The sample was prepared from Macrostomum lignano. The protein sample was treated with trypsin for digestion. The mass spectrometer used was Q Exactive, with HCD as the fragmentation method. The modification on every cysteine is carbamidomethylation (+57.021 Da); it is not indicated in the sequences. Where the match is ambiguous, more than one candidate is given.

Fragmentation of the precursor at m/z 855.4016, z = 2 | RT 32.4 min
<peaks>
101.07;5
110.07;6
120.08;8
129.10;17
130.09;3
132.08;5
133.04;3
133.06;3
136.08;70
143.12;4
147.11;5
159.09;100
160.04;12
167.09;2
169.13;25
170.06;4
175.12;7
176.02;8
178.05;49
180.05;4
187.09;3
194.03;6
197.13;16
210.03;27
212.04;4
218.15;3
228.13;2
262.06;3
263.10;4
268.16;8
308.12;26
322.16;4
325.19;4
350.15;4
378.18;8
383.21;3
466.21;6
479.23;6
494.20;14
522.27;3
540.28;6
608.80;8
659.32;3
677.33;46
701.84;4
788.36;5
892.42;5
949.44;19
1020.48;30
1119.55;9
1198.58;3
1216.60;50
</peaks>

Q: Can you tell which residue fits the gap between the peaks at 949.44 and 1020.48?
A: The gap amounts to 71.04; the matching residue is alanine (A) at residue mass 71.04.

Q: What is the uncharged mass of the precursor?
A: A neutral mass of 1708.789 Da follows from (m/z − 1.00728) × 2.

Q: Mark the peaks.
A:
  147.11 y1 +K
  218.15 y2 +A
  378.18 y3 +C
  479.23 y4 +T
  677.33 y6 +PT
  892.42 y8 +SQ
  949.44 y9 +G
  1020.48 y10 +A
  1119.55 y11 +V
  1216.60 y12 +P
  608.80 y12++
  701.84 y13++ +W
  308.12 b3 +SGY
  494.20 b4 +W
  129.10 y1-H2O
  130.09 y1-NH3
  659.32 y6-H2O
  788.36 y7-NH3
  1198.58 y12-H2O
  466.21 a4
  169.13 internal-PV-CO
  197.13 internal-PV
  228.13 internal-VAG
  268.16 internal-PVA
  322.16 internal-YW-CO
  325.19 internal-PVAG
  350.15 internal-YW
  383.21 internal-WPV
  540.28 internal-PVAGSQ
  101.07 immonium Q
  133.04 immonium C(cam)
  136.08 immonium Y
  159.09 immonium W

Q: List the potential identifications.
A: SGYWPVAGSQPTTCAK
Conf.: 99%